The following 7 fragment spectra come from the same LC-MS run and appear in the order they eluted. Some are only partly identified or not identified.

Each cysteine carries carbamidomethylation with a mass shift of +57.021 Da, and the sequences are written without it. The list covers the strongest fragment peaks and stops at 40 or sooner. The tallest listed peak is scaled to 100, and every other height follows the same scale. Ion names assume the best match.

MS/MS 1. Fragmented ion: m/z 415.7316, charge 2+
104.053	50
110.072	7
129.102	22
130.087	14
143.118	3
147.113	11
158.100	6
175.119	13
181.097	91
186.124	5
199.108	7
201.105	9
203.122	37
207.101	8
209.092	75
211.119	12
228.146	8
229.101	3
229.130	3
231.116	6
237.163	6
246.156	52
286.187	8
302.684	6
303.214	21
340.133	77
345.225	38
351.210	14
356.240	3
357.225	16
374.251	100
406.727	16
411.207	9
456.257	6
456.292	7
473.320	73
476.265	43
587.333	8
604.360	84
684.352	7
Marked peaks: 147.113 y1; 303.214 y2; 374.251 y3; 473.320 y4; 237.163 y4^2+; 604.360 y5; 302.684 y5^2+; 351.210 y6^2+; 684.352 b6; 129.102 y1-H2O; 130.087 y1-NH3; 286.187 y2-NH3; 356.240 y3-H2O; 357.225 y3-NH3; 456.292 y4-NH3; 587.333 y5-NH3; 209.092 b2-H2O; 340.133 b3-H2O; 199.108 a2; 406.727 prec-H2O^2+; 201.105 int PM-CO; 203.122 int MV-CO; 228.146 int AR; 229.101 int PM; 231.116 int MV; 104.053 imm. M
Putative peptide: EPMVARK
Estimated probability: 99%
Competing matches: nothing close
Mass error: +0.8 ppm
Protein: Spectrin alpha chain, non-erythrocytic 1 (Sptan1, P16546)
Residues: 771-777

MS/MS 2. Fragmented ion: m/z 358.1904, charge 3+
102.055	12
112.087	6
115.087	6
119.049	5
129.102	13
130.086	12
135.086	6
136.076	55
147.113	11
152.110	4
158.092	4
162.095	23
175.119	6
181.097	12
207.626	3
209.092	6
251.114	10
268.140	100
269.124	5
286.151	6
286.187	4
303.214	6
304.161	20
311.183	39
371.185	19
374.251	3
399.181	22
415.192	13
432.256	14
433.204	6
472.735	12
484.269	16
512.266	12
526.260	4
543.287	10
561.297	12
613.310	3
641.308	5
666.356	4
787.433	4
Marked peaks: 147.113 y1; 303.214 y2; 152.110 y2^2+; 432.256 y3; 561.297 y4; 268.140 b2; 399.181 b3; 512.266 b4; 641.308 b5; 129.102 y1-H2O; 130.086 y1-NH3; 286.187 y2-NH3; 207.626 y3-H2O^2+; 543.287 y4-H2O; 251.114 b2-NH3; 371.185 a3; 484.269 a4; 613.310 a5; 286.151 int ER; 415.192 int EER; 102.055 imm. E; 112.087 imm. R-NH3
Putative peptide: [-17.0265]-QRMLEERK
Estimated probability: 99%
Competing matches: nothing close
Mass error: -0.1 ppm
Protein: NADH dehydrogenase [ubiquinone] 1 beta subcomplex subunit 10 (Ndufb10, Q9DCS9)
Residues: 161-168

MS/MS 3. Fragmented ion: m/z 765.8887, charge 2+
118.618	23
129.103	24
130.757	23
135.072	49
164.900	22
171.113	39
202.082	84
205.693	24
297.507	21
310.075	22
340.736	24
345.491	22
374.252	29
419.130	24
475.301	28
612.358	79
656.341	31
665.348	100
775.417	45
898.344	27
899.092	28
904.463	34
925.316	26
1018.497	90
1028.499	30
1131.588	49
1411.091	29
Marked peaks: 374.252 y3; 475.301 y4; 612.358 y5; 775.417 y6; 904.463 y7; 1018.497 y8; 1131.588 y9; 665.348 y11^2+; 202.082 b2; 129.103 y1-H2O; 656.341 y11-H2O^2+
Putative peptide: SNPTLNEYHTRAK
Estimated probability: 99%
Competing matches: nothing close
Mass error: +2.7 ppm
Protein: Apolipoprotein A-I (Apoa1, Q00623)
Residues: 206-218

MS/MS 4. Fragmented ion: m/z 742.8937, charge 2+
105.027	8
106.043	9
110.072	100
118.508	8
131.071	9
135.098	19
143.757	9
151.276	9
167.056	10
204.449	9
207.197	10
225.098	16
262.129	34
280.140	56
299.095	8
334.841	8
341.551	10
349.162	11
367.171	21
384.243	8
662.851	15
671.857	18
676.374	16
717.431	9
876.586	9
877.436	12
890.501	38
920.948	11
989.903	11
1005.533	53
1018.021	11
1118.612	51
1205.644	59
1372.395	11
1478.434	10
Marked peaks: 676.374 y7; 890.501 y9; 1005.533 y10; 1118.612 y11; 1205.644 y12; 671.857 y13^2+; 280.140 b3; 367.171 b4; 662.851 y13-H2O^2+; 262.129 b3-H2O; 349.162 b4-H2O; 225.098 int HS; 110.072 imm. H
Putative peptide: AAHSIDTLGSASARK
Estimated probability: 90%
Competing matches: nothing close
Mass error: -1.0 ppm
Protein: Acyl-CoA dehydrogenase family member 11 (Acad11, Q80XL6)
Residues: 690-704

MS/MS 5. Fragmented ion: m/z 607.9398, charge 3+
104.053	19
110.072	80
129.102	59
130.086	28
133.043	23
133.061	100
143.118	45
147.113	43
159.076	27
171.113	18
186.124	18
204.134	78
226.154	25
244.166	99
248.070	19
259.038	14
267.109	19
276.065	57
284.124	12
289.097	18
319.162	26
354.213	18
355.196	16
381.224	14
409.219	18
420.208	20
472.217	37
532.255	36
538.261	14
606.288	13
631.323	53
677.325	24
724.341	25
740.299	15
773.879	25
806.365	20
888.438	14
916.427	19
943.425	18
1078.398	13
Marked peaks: 147.113 y1; 244.166 y2; 532.255 y4; 631.323 y5; 724.341 y13^2+; 773.879 y14^2+; 276.065 b2; 1078.398 b10; 129.102 y1-H2O; 130.086 y1-NH3; 226.154 y2-H2O; 354.213 y3-H2O; 355.196 y3-NH3; 248.070 a2; 133.043 imm. C(cam)
Putative peptide: DCVCREGGSGIVCQPK
Estimated probability: 90%
Competing matches: nothing close
Mass error: +0.4 ppm

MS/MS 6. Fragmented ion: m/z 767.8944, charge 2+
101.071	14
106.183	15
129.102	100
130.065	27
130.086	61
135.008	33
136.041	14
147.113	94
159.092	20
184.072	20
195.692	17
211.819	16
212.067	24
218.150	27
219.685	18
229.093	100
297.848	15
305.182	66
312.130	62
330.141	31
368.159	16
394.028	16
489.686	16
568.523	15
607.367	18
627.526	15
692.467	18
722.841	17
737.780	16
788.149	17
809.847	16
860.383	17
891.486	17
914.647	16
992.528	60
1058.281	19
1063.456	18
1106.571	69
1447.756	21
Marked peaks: 147.113 y1; 218.150 y2; 305.182 y3; 891.486 y7; 992.528 y8; 1106.571 y9; 229.093 b2; 330.141 b3; 129.102 y1-H2O; 130.086 y1-NH3; 212.067 b2-NH3; 312.130 b3-H2O; 159.092 imm. W
Putative peptide: NNTVNTMRLWSAK
Estimated probability: 99%
Competing matches: nothing close
Mass error: +1.3 ppm
Protein: Glycogen phosphorylase, brain form (Pygb, Q8CI94)
Residues: 236-248

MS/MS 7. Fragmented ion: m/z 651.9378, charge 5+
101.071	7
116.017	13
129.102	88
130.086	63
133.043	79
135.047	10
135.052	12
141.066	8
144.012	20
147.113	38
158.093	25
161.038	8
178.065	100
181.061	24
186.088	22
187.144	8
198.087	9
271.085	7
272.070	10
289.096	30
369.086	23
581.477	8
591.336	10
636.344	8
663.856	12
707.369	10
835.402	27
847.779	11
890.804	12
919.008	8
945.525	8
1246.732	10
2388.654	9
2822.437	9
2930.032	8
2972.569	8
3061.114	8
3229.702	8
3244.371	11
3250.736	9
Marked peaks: 147.113 y1; 591.336 y5; 835.402 y7; 847.779 y22^3+; 289.096 b2; 129.102 y1-H2O; 130.086 y1-NH3; 271.085 b2-H2O; 272.070 b2-NH3; 133.043 a1; 101.071 imm. Q
Putative peptide: CQNALQQVVARQGRPVVICDKEDTETIK
Estimated probability: 60%
Competing matches: nothing close

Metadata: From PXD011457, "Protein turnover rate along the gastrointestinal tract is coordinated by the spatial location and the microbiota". The sample comes from Mus musculus. Experimental condition: fraction: SAX fraction pH 11. Digested with trypsin. Method used for fragmentation: HCD.